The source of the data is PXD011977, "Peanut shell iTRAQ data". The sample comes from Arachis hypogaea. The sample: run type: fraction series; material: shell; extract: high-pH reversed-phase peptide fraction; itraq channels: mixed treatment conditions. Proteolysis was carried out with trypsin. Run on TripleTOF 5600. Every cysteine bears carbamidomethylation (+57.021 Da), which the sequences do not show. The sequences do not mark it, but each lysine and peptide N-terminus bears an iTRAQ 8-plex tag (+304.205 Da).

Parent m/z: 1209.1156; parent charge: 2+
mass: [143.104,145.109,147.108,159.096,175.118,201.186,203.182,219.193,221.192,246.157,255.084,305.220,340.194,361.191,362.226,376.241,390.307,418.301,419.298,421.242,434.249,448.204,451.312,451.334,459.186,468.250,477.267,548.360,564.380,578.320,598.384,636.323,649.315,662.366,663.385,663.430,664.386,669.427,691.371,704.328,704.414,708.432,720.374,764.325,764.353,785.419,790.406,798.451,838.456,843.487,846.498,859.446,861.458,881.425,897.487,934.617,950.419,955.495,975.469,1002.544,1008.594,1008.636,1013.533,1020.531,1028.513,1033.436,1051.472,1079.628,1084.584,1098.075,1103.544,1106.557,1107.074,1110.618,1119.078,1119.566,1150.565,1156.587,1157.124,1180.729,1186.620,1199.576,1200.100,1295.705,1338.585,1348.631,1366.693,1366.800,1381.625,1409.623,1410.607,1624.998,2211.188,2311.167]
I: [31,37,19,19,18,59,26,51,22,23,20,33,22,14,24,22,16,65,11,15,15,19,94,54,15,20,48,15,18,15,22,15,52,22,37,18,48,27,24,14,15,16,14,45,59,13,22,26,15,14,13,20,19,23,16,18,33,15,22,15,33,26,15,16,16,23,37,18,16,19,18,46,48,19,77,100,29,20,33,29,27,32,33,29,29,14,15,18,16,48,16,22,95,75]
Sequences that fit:
1. GDGDN[Deamidated]WTADTAPIEAFK (high, 99%)
Modifications: deamidation on N5; Elemental formula: C93[13C]14H161N25[15N]2O36; Theoretical neutral mass: 2416.2008 Da; Error: +6.6 ppm; Matched intensity: 23%; Neutral mass: 2416.217 Da; Order not shown by the fragments: G3-D4, D9-T10, P12-I13
Ions assigned: 451.312 [y1], 649.315 [b4], 477.267 [b2], 1409.623 [b11], 764.325 [b5], 1051.472 [b7], 1008.594 [y6], 950.419 [b6], 1200.100 [p-18^2], 1338.585 [b10], 1295.705 [y9], 669.427 [y3], 798.451 [y4], 1033.436 [b7-18], 598.384 [y2], 1079.628 [y7], 1028.513 [y16^2], 1381.625 [a11]